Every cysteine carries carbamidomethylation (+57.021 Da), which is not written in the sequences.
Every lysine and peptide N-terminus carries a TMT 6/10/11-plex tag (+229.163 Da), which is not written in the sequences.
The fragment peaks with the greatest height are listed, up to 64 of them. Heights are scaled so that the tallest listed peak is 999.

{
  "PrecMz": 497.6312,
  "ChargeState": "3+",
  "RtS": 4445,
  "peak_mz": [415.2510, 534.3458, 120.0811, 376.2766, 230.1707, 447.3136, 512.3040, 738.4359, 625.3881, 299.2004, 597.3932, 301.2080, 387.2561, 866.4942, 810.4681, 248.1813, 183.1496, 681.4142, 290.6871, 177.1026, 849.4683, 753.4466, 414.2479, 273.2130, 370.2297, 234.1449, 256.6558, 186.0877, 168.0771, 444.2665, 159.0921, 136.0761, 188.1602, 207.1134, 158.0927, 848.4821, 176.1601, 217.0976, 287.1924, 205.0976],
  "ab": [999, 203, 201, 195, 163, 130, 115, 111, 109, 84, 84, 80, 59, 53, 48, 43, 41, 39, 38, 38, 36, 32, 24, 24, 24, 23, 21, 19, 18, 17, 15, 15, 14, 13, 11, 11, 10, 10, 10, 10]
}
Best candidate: ANPIQGFSAK
Probability: 99%
PTMs: only the fixed ones | Explained intensity: 87% | Backbone bonds with an ion: 9 of 9 | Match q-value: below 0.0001 | Protein: Cytochrome c oxidase subunit 4 isoform 1, mitochondrial (Cox4i1, P19783) | Position in protein: 150-159
Peak identities:
* 120.0811 = Imm-F
* 158.0927 = internal QG-CO
* 177.1026 = internal GF-CO
* 186.0877 = internal QG
* 205.0976 = internal GF
* 230.1707 = cleaved tag
* 273.2130 = a1
* 301.2080 = b1
* 376.2766 = y1
* 387.2561 = a2
* 415.2510 = b2
* 447.3136 = y2
* 512.3040 = b3
* 534.3458 = y3
* 597.3932 = a4
* 625.3881 = b4
* 681.4142 = y4
* 738.4359 = y5
* 753.4466 = b5
* 810.4681 = b6
* 848.4821 = y6-H2O
* 849.4683 = y6-NH3
* 866.4942 = y6

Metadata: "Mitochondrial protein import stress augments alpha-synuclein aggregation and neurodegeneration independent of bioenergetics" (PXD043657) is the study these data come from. The specimen is from Mus musculus. Sample conditions: material: spinal cord, Triton X-100 insoluble fraction; extract: 0.5% Triton X-100 insoluble fraction. Proteolysis was carried out with trypsin. Instrument = Orbitrap Fusion Lumos.